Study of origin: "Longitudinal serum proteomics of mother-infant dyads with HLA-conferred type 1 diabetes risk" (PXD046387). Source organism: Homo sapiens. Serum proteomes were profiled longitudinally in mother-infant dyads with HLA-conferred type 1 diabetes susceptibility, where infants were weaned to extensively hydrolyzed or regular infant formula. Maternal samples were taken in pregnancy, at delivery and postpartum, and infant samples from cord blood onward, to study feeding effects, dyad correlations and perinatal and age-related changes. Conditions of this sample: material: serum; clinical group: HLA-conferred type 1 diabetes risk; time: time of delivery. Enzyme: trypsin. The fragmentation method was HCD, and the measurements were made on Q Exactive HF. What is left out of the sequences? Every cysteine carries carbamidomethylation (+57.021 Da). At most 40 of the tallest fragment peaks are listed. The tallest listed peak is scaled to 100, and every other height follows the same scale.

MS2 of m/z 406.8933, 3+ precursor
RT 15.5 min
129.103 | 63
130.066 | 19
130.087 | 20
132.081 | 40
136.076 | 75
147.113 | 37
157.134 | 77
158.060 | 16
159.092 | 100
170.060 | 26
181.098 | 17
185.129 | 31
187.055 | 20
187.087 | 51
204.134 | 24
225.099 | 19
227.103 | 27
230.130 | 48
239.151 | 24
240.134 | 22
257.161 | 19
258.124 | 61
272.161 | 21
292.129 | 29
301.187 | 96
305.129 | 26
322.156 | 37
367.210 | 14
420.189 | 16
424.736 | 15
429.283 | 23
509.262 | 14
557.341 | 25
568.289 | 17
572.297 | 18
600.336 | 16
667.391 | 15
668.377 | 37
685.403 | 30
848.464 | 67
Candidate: LAWYQQKPGK - 99%
Calculated monoisotopic mass: 1217.6557 Da; Precursor mass error: +1.9 ppm; Intensity explained: 67%; Cleavages seen: 8 of 9; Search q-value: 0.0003; Residues whose order the peaks leave open: L1-A2
Peaks accounted for:
129.103 | 63 (y1-H2O)
130.066 | 19 (unknown)
130.087 | 20 (y1-NH3)
132.081 | 40 (unknown)
136.076 | 75 (imm Y)
147.113 | 37 (y1)
157.134 | 77 (a2)
158.060 | 16 (unknown)
159.092 | 100 (imm W)
170.060 | 26 (unknown)
181.098 | 17 (unknown)
185.129 | 31 (b2)
187.055 | 20 (unknown)
187.087 | 51 (unknown)
204.134 | 24 (y2)
225.099 | 19 (unknown)
227.103 | 27 (unknown)
230.130 | 48 (int(AW-CO))
239.151 | 24 (unknown)
240.134 | 22 (unknown)
257.161 | 19 (int(QK))
258.124 | 61 (int(AW))
272.161 | 21 (unknown)
292.129 | 29 (int(YQ))
301.187 | 96 (y3)
305.129 | 26 (unknown)
322.156 | 37 (unknown)
367.210 | 14 (unknown)
420.189 | 16 (int(YQQ))
424.736 | 15 (y7++)
429.283 | 23 (y4)
509.262 | 14 (y8-NH3++)
557.341 | 25 (y5)
568.289 | 17 (unknown)
572.297 | 18 (unknown)
600.336 | 16 (unknown)
667.391 | 15 (unknown)
668.377 | 37 (y6-NH3)
685.403 | 30 (y6)
848.464 | 67 (y7)